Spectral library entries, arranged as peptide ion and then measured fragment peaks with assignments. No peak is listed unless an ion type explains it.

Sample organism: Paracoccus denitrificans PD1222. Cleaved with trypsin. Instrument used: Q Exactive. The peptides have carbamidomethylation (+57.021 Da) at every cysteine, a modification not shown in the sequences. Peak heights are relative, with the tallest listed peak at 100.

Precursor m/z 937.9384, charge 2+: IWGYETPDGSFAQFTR
m/z = 136.076 int = 13 annotation = Imm-Y
m/z = 159.092 int = 15 annotation = Imm-W
m/z = 175.119 int = 10 annotation = y1
m/z = 193.097 int = 10 annotation = int GY-CO
m/z = 200.103 int = 3 annotation = int AQ
m/z = 213.087 int = 8 annotation = int PD
m/z = 221.092 int = 10 annotation = int GY
m/z = 244.108 int = 10 annotation = int WG
m/z = 272.176 int = 32 annotation = a2
m/z = 293.114 int = 8 annotation = int YE
m/z = 300.172 int = 30 annotation = b2
m/z = 350.135 int = 17 annotation = int GYE
m/z = 357.193 int = 29 annotation = b3
m/z = 407.172 int = 9 annotation = int WGY
m/z = 423.236 int = 9 annotation = y3
m/z = 451.182 int = 3 annotation = int GYET
m/z = 551.295 int = 4 annotation = y4
m/z = 563.270 int = 8 annotation = y10++
m/z = 613.797 int = 3 annotation = y11++
m/z = 622.330 int = 8 annotation = y5
m/z = 732.331 int = 3 annotation = b6-H2O
m/z = 769.393 int = 7 annotation = y6
m/z = 856.427 int = 3 annotation = y7
m/z = 913.454 int = 36 annotation = y8
m/z = 1028.480 int = 3 annotation = y9
m/z = 1125.534 int = 100 annotation = y10
m/z = 1226.594 int = 37 annotation = y11
m/z = 1337.619 int = 4 annotation = y12-H2O
m/z = 1355.631 int = 24 annotation = y12
m/z = 1518.695 int = 8 annotation = y13
m/z = 1575.715 int = 42 annotation = y14
Confidence: high

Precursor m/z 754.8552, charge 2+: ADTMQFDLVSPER
m/z = 104.053 int = 15 annotation = Imm-M
m/z = 120.081 int = 7 annotation = Imm-F
m/z = 158.092 int = 2 annotation = y1-NH3
m/z = 159.076 int = 2 annotation = a2
m/z = 175.119 int = 31 annotation = y1
m/z = 185.165 int = 17 annotation = int LV-CO
m/z = 187.072 int = 19 annotation = b2
m/z = 205.101 int = 17 annotation = int TM-CO
m/z = 213.160 int = 16 annotation = int LV
m/z = 215.085 int = 5 annotation = int TM-H2O
m/z = 217.082 int = 6 annotation = int DT
m/z = 233.096 int = 9 annotation = int TM
m/z = 260.105 int = 18 annotation = int MQ
m/z = 270.109 int = 31 annotation = b3-H2O
m/z = 276.136 int = 4 annotation = int QF
m/z = 288.119 int = 67 annotation = b3
m/z = 361.154 int = 10 annotation = int TMQ
m/z = 384.188 int = 10 annotation = y3-NH3
m/z = 391.163 int = 10 annotation = a4
m/z = 401.150 int = 10 annotation = b4-H2O
m/z = 401.215 int = 43 annotation = y3
m/z = 419.158 int = 7 annotation = b4
m/z = 471.219 int = 7 annotation = y4-NH3
m/z = 488.247 int = 100 annotation = y4
m/z = 536.770 int = 7 annotation = y9-H2O++
m/z = 547.218 int = 9 annotation = b5
m/z = 587.314 int = 42 annotation = y5
m/z = 700.399 int = 44 annotation = y6
m/z = 815.427 int = 60 annotation = y7
m/z = 962.495 int = 90 annotation = y8
m/z = 1073.524 int = 21 annotation = y9-NH3
m/z = 1090.556 int = 53 annotation = y9
m/z = 1221.592 int = 8 annotation = y10
m/z = 1322.641 int = 2 annotation = y11
Confidence: high

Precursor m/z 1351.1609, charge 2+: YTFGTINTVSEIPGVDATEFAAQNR
m/z = 289.161 int = 3 annotation = y2
m/z = 417.220 int = 4 annotation = y3
m/z = 488.258 int = 5 annotation = y4
m/z = 552.250 int = 8 annotation = b5-H2O
m/z = 559.296 int = 4 annotation = y5
m/z = 570.255 int = 2 annotation = b5
m/z = 655.346 int = 1 annotation = a6
m/z = 665.330 int = 6 annotation = b6-H2O
m/z = 683.346 int = 2 annotation = b6
m/z = 706.369 int = 6 annotation = y6
m/z = 779.374 int = 1 annotation = b7-H2O
m/z = 835.404 int = 3 annotation = y7
m/z = 880.423 int = 3 annotation = b8-H2O
m/z = 881.410 int = 1 annotation = b8-NH3
m/z = 936.451 int = 3 annotation = y8
m/z = 979.498 int = 4 annotation = b9-H2O
m/z = 980.484 int = 3 annotation = b9-NH3
m/z = 997.484 int = 3 annotation = b9
m/z = 1007.493 int = 12 annotation = y9
m/z = 1122.516 int = 9 annotation = y10
m/z = 1195.561 int = 2 annotation = b11-H2O
m/z = 1213.564 int = 1 annotation = b11
m/z = 1278.599 int = 4 annotation = y12
m/z = 1308.650 int = 3 annotation = b12-H2O
m/z = 1357.663 int = 2 annotation = y13-H2O
m/z = 1358.634 int = 4 annotation = y13-NH3
m/z = 1375.663 int = 100 annotation = y13
m/z = 1488.740 int = 14 annotation = y14
m/z = 1617.782 int = 5 annotation = y15
m/z = 1704.823 int = 30 annotation = y16
m/z = 1803.886 int = 9 annotation = y17
m/z = 1904.958 int = 5 annotation = y18
m/z = 2001.961 int = 1 annotation = y19-NH3
m/z = 2018.984 int = 11 annotation = y19
m/z = 2132.056 int = 1 annotation = y20
Confidence: high

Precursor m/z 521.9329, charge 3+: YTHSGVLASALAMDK
m/z = 110.072 int = 42 annotation = Imm-H
m/z = 129.103 int = 35 annotation = y1-H2O
m/z = 130.087 int = 25 annotation = y1-NH3
m/z = 131.082 int = 32 annotation = int AS-CO
m/z = 136.076 int = 76 annotation = Imm-Y
m/z = 141.066 int = 6 annotation = int AS-H2O
m/z = 147.113 int = 38 annotation = y1
m/z = 157.134 int = 50 annotation = int LA-CO
m/z = 159.077 int = 40 annotation = int AS
m/z = 185.129 int = 50 annotation = int LA
m/z = 225.098 int = 7 annotation = int HS
m/z = 244.129 int = 18 annotation = y2-H2O
m/z = 254.150 int = 12 annotation = int LAS-H2O
m/z = 256.167 int = 13 annotation = int ALA
m/z = 262.140 int = 86 annotation = y2
m/z = 272.160 int = 29 annotation = int LAS
m/z = 318.112 int = 8 annotation = int AMD
m/z = 343.195 int = 25 annotation = int LASA
m/z = 393.182 int = 56 annotation = y3
m/z = 464.219 int = 100 annotation = y4
m/z = 528.224 int = 15 annotation = b5-H2O
m/z = 546.232 int = 20 annotation = b5
m/z = 577.302 int = 75 annotation = y5
m/z = 617.306 int = 31 annotation = a6
m/z = 627.289 int = 28 annotation = b6-H2O
m/z = 645.300 int = 86 annotation = b6
m/z = 648.339 int = 46 annotation = y6
m/z = 735.370 int = 85 annotation = y7
m/z = 740.373 int = 14 annotation = b7-H2O
m/z = 758.386 int = 38 annotation = b7
m/z = 788.395 int = 14 annotation = y8-H2O
m/z = 806.411 int = 40 annotation = y8
m/z = 829.425 int = 14 annotation = b8
m/z = 898.446 int = 23 annotation = b9-H2O
m/z = 969.484 int = 13 annotation = b10-H2O
Confidence: high

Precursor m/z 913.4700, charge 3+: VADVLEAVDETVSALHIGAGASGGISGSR
m/z = 213.160 int = 12 annotation = int VL
m/z = 215.103 int = 10 annotation = int DV
m/z = 243.134 int = 8 annotation = int LE
m/z = 251.151 int = 4 annotation = int LH
m/z = 258.145 int = 4 annotation = a3
m/z = 286.140 int = 100 annotation = b3
m/z = 314.171 int = 9 annotation = int LEA
m/z = 319.173 int = 3 annotation = y3
m/z = 328.187 int = 7 annotation = int DVL
m/z = 342.203 int = 6 annotation = int VLE
m/z = 357.214 int = 38 annotation = a4
m/z = 371.230 int = 4 annotation = int VSAL
m/z = 385.208 int = 27 annotation = b4
m/z = 399.224 int = 24 annotation = int ADVL
m/z = 406.205 int = 6 annotation = y4
m/z = 413.240 int = 6 annotation = int VLEA
m/z = 415.183 int = 6 annotation = int EAVD
m/z = 457.228 int = 5 annotation = int DVLE
m/z = 470.300 int = 7 annotation = a5
m/z = 498.292 int = 14 annotation = b5
m/z = 613.815 int = 10 annotation = y14++
m/z = 627.340 int = 11 annotation = b6
m/z = 633.331 int = 6 annotation = y7
m/z = 698.371 int = 15 annotation = b7
m/z = 705.879 int = 4 annotation = y16++
m/z = 720.365 int = 10 annotation = y8
m/z = 749.393 int = 12 annotation = y17++
m/z = 791.402 int = 4 annotation = y9
m/z = 797.442 int = 4 annotation = b8
m/z = 798.926 int = 6 annotation = y18++
m/z = 848.423 int = 17 annotation = y10
m/z = 904.969 int = 5 annotation = y20-H2O++
m/z = 919.460 int = 8 annotation = y11
m/z = 971.486 int = 41 annotation = y21++
m/z = 976.481 int = 75 annotation = y12
m/z = 1021.021 int = 37 annotation = y22++
m/z = 1048.027 int = 4 annotation = y23-NH3++
m/z = 1056.540 int = 44 annotation = y23++
m/z = 1089.565 int = 33 annotation = y13
m/z = 1112.056 int = 13 annotation = y24-H2O++
m/z = 1121.059 int = 48 annotation = y24++
m/z = 1169.097 int = 3 annotation = y25-NH3++
m/z = 1177.603 int = 39 annotation = y25++
m/z = 1226.626 int = 38 annotation = y14
m/z = 1284.660 int = 7 annotation = y27++
m/z = 1339.709 int = 14 annotation = y15
m/z = 1410.751 int = 9 annotation = y16
m/z = 1497.778 int = 18 annotation = y17
Confidence: high

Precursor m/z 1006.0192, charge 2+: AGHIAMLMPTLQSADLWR
m/z = 175.119 int = 12 annotation = y1
m/z = 223.155 int = 4 annotation = int HI-CO
m/z = 229.117 int = 2 annotation = int DL
m/z = 238.128 int = 3 annotation = a3
m/z = 248.114 int = 9 annotation = b3-H2O
m/z = 251.149 int = 4 annotation = int HI
m/z = 266.125 int = 97 annotation = b3
m/z = 308.170 int = 2 annotation = int GHI
m/z = 351.213 int = 21 annotation = a4
m/z = 361.200 int = 4 annotation = y2
m/z = 379.209 int = 41 annotation = b4
m/z = 422.252 int = 8 annotation = a5
m/z = 450.246 int = 47 annotation = b5
m/z = 474.283 int = 20 annotation = y3
m/z = 553.291 int = 9 annotation = a6
m/z = 581.287 int = 43 annotation = b6
m/z = 666.375 int = 3 annotation = a7
m/z = 694.371 int = 47 annotation = b7
m/z = 825.409 int = 19 annotation = b8
m/z = 1186.624 int = 100 annotation = y10
m/z = 1317.662 int = 43 annotation = y11
m/z = 1430.747 int = 35 annotation = y12
m/z = 1561.795 int = 27 annotation = y13
m/z = 1632.836 int = 42 annotation = y14
m/z = 1745.910 int = 12 annotation = y15
Confidence: high